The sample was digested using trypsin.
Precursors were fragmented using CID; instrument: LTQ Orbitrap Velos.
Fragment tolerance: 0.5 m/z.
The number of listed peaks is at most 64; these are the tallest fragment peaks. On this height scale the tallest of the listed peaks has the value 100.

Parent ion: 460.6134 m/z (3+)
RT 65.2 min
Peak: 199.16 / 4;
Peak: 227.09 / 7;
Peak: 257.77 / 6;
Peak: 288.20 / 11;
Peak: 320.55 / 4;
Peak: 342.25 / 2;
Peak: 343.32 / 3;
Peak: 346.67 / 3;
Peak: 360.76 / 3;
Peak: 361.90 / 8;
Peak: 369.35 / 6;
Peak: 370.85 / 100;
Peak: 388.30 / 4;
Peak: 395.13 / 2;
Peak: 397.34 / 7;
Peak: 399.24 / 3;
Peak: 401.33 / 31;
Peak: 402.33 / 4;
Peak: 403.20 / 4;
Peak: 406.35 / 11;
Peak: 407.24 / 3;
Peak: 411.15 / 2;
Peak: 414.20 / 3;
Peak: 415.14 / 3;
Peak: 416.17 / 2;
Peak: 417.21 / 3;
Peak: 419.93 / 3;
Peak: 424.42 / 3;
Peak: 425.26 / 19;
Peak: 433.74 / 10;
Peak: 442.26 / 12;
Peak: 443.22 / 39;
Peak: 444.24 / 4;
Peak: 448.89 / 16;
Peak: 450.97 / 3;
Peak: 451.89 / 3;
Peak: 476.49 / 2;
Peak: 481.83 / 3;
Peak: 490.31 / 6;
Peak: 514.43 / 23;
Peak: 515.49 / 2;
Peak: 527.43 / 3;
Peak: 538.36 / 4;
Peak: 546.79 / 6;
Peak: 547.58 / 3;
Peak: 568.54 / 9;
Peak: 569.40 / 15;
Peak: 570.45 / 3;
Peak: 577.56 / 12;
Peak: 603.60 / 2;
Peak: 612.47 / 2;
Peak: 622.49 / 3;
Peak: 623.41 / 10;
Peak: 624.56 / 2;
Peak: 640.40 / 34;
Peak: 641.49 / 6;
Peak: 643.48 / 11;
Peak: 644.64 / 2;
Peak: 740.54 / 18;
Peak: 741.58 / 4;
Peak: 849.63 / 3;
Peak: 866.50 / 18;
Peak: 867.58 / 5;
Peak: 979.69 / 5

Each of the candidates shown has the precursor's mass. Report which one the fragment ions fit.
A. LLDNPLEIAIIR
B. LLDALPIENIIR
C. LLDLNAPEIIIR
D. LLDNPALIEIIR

LLDLNAPEIIIR, labeled C.

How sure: confident
Fragment assignments: [(199.16, "a(2)"), (257.77, "y(4) 2+"), (288.20, "y(2)"), (342.25, "b(3)"), (361.90, "y(6)-H2O 2+"), (369.35, "b(7) 2+"), (370.85, "y(6) 2+"), (401.33, "y(3)"), (402.33, "y(3) isotope"), (406.35, "y(7) 2+"), (433.74, "b(8) 2+"), (490.31, "b(9) 2+"), (514.43, "y(4)"), (515.49, "y(4) isotope"), (568.54, "y(10)-H2O 2+"), (569.40, "b(5)"), (570.45, "b(5) isotope"), (577.56, "y(10) 2+"), (623.41, "b(6)-NH3"), (624.56, "b(6)-NH3 isotope"), (640.40, "b(6)"), (641.49, "b(6) isotope"), (643.48, "y(5)"), (644.64, "y(5) isotope"), (740.54, "y(6)"), (741.58, "y(6) isotope"), (866.50, "b(8)"), (867.58, "b(8) isotope"), (979.69, "b(9)")]